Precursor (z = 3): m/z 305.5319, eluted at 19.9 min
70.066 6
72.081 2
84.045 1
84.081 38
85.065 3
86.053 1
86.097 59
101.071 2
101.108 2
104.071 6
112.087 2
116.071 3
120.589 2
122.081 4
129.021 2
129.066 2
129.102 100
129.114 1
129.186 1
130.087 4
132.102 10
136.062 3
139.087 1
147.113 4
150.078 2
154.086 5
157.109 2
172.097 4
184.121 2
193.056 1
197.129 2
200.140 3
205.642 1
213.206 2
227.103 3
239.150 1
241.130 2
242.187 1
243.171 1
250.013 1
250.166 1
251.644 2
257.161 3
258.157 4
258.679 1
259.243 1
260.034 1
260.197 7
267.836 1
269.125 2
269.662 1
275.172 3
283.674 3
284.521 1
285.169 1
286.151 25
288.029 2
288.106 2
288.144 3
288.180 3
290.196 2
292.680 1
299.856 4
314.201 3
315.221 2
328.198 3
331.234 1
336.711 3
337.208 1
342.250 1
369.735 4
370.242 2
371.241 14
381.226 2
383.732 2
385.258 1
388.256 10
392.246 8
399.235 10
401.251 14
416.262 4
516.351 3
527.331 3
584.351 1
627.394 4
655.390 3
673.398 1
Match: RELKGAKL - 99%
Modified residues: none | Matched intensity: 50% | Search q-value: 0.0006
Interpreted peaks: Imm-E-H2O 84.045, Imm-K-NH3 84.081, Imm-L/I 86.097, Imm-K 101.108, Imm-R-NH3 112.087, a1 129.114, y1 132.102, y2-H2O 242.187, y2-NH3 243.171, y5-NH3++ 250.166, internal KGA 257.161, a2 258.157, y5++ 258.679, y2 260.197, b2-NH3 269.125, b5-H2O++ 283.674, b2 286.151, b5++ 292.680, precursor-NH3+++ 299.856, y6++ 315.221, b6++ 328.198, y3 331.234, y4-H2O 370.242, a3 371.241, b3-H2O 381.226, b7-NH3++ 383.732, internal KGAK 385.258, y4 388.256, b7++ 392.246, b3 399.235, y5 516.351, b4 527.331, b5 584.351, a6 627.394, b6 655.390

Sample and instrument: Sample: Homo sapiens. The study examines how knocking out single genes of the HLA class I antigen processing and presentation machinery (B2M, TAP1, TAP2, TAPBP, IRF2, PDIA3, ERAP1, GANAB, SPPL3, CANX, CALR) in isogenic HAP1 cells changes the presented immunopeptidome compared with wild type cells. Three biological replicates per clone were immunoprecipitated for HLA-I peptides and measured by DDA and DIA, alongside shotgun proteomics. Conditions of this sample: strain: HAP1; material: cultured cells; extract: HLA class I immunopeptides (W6/32 immunoprecipitation). Undigested sample; no protease applied. How were the spectra acquired? On Q Exactive HF, using HCD.